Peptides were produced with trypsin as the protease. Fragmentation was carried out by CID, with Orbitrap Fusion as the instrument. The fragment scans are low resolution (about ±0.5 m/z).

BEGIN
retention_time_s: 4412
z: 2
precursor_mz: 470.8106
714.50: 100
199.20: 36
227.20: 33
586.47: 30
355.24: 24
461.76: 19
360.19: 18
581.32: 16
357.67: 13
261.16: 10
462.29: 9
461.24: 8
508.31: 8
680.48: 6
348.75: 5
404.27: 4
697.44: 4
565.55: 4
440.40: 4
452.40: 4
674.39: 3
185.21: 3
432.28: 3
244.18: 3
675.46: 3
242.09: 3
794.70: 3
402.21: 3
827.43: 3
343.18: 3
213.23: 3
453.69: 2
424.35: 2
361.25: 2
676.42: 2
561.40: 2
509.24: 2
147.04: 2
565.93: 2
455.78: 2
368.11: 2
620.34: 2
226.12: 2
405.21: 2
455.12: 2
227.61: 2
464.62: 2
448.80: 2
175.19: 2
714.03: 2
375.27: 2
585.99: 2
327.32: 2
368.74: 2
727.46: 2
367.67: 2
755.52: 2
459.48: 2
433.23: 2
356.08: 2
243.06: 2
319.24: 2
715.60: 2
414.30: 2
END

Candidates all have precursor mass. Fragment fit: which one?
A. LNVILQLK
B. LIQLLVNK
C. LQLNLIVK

B: LIQLLVNK. Tally of matched b and y ions: 7 for A, 13 for B and 7 for C.

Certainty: 99%
Assignments: 147.04 y1, 199.20 a2, 227.20 b2, 244.18 y2-NH3, 261.16 y2, 343.18 y3-NH3, 355.24 b3, 356.08 b3 M+1, 357.67 y6(2+), 360.19 y3, 361.25 y3 M+1, 461.76 parent-H2O(2+), 581.32 b5, 586.47 y5, 680.48 b6, 697.44 y6-NH3, 714.50 y6, 715.60 y6 M+1